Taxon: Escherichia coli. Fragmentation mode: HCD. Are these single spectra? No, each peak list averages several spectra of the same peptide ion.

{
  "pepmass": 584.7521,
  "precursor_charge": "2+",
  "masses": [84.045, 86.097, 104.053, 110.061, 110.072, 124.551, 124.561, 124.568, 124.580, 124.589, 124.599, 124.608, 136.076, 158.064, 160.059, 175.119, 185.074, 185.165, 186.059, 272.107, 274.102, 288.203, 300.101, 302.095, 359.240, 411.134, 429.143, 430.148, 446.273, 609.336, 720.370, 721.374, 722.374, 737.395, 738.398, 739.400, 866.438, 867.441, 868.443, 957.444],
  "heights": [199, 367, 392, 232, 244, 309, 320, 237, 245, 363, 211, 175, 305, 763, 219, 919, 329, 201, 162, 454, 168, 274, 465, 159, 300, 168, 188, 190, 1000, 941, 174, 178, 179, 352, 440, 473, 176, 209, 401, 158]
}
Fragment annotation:
175.12: y1
84.05: Imm-E-H2O
104.05: Imm-M
110.07: Imm-H
Putative peptide: H(+79.97)QVAAFMER 60%; something else 40%